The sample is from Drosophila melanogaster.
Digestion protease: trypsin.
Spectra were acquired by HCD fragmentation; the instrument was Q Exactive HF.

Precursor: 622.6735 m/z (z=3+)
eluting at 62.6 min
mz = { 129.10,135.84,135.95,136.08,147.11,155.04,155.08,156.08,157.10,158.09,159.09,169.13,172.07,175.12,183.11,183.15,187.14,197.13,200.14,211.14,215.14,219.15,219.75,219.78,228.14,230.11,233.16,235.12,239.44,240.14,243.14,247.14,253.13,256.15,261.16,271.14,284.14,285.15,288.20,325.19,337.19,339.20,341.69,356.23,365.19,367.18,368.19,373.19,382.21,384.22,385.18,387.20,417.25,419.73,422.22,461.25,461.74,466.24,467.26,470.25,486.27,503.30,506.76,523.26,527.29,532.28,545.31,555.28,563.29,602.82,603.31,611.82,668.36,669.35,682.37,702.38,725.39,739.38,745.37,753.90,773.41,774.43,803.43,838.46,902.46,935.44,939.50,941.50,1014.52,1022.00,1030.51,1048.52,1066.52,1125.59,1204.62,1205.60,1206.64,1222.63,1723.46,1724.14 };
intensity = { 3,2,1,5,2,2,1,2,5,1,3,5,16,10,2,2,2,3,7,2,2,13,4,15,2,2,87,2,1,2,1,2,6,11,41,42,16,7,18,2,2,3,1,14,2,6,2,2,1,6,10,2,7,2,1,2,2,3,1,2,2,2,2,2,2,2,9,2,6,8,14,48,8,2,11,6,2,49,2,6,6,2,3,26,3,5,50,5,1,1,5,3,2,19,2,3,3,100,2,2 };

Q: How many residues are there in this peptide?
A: 16 amino acid residues.

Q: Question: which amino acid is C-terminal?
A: Arginine, symbol R.

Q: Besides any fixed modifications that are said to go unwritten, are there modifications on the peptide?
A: The answer is no.

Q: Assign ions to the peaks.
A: 175.12 (y1+ +R) | 288.20 (y2+ +L) | 545.31 (y4+ +QE) | 682.37 (y5+ +H) | 341.69 (y5++) | 739.38 (y6+ +G) | 838.46 (y7+ +V) | 419.73 (y7++) | 939.50 (y8+ +T) | 470.25 (y8++) | 1125.59 (y9+ +W) | 563.29 (y9++) | 1222.63 (y10+ +P) | 611.82 (y10++) | 668.36 (y11++ +L) | 753.90 (y13++ +GN) | 803.43 (y14++ +V) | 261.16 (b2+ +IF) | 417.25 (b4+ +VG) | 725.39 (b13++) | 158.09 (y1-NH3+) | 527.29 (y4-H2O+) | 461.25 (y8-H2O++) | 461.74 (y8-NH3++) | 1204.62 (y10-H2O+) | 1205.60 (y10-NH3+) | 602.82 (y10-H2O++) | 603.31 (y10-NH3++) | 745.37 (y13-NH3++) | 233.16 (a2+) | 129.10 (int VG-CO) | 157.10 (int VG) | 172.07 (int GN) | 183.15 (int LP-CO) | 200.14 (int NL-CO) | 211.14 (int LP) | 219.15 (int FV-CO) | 228.14 (int NL) | 247.14 (int FV) | 256.15 (int PW-CO) | 271.14 (int VGN) | 284.14 (int PW) | 325.19 (int NLP) | 382.21 (int GNLP) | 384.22 (int VGNL) | 387.20 (int WTV) | 422.22 (int VGHQ) | 159.09 (imm W)

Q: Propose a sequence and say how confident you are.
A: IFVGNLPWTVGHQELR (prob. 99%)